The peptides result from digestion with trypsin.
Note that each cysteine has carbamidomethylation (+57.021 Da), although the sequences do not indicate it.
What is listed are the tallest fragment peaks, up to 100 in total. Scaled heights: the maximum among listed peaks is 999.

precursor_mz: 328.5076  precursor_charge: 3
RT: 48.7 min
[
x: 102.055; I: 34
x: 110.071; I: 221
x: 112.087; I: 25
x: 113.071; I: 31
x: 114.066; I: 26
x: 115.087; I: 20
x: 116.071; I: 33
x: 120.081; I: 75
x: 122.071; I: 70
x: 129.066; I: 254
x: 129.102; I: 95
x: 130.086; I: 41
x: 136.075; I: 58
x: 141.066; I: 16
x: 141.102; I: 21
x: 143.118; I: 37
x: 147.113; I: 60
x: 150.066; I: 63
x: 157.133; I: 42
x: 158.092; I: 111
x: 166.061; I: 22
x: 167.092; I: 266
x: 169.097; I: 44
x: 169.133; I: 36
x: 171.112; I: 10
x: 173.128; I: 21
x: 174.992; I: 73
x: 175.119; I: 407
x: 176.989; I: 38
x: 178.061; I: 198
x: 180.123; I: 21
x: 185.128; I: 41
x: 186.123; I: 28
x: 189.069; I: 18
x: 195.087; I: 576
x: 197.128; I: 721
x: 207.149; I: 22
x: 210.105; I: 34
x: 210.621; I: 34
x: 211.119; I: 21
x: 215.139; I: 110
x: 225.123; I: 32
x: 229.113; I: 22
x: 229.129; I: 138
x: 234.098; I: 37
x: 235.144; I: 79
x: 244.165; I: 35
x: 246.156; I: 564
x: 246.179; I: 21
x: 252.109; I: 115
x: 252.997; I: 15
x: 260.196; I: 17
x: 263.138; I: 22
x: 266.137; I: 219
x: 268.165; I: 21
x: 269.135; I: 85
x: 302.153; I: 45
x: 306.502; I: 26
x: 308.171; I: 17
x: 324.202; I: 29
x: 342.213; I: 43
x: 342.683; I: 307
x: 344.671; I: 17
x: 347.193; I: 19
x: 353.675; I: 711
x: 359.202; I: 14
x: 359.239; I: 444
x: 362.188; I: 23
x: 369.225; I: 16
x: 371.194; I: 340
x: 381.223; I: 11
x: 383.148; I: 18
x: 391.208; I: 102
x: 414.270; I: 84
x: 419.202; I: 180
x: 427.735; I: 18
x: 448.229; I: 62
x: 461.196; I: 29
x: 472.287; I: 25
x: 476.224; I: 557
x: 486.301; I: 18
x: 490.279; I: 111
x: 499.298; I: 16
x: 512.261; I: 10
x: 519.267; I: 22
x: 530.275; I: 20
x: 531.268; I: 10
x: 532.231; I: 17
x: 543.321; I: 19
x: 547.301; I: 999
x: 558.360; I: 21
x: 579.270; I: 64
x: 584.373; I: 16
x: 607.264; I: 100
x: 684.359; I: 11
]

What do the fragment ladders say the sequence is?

The precursor is at m/z 328.5076, its charge is 3+, and its neutral mass is 982.501 Da.

y ions, from the C-terminus, starting at water plus a proton (19.018):
y1 175.119: +156.101 = R
y2 246.156: +71.037 = A
y3 359.239: +113.083 = L/I
y4 490.279: +131.040 = M
y5 547.301: +57.022 = G
y6 684.359: +137.058 = H
MH+ - last y ion: 299.15 = a gap that could be L/I + W

Combined: [299.15]HGMLAR. These steps give only the mass of each gap. Read L as L or I.

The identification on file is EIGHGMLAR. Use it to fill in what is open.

The gap of 299.15 is EIG, calculated 299.148.
Peptide mass: 982.502 Da (calculated).

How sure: very strong, 99%
Peak identities: 175.119 -> y1, 246.156 -> y2, 359.239 -> y3, 180.123 -> y3 2+, 490.279 -> y4, 547.301 -> y5, 684.359 -> y6, 342.683 -> y6 2+, 371.194 -> y7 2+, 427.735 -> y8 2+, 158.092 -> y1-NH3, 229.129 -> y2-NH3, 342.213 -> y3-NH3, 530.275 -> y5-NH3, 225.123 -> b2-H2O, 419.202 -> b4-H2O, 210.105 -> b4-H2O 2+, 476.224 -> b5-H2O, 607.264 -> b6-H2O, 102.055 -> a1, 215.139 -> a2, 143.118 -> int(IG-CO), 157.133 -> int(LA-CO), 167.092 -> int(GH-CO), 171.112 -> int(IG), 185.128 -> int(LA), 189.069 -> int(GM), 195.087 -> int(GH), 252.109 -> int(GHG), 302.153 -> int(GML), 308.171 -> int(IGH), 383.148 -> int(GHGM), 110.071 -> immonium H, 112.087 -> immonium R-NH3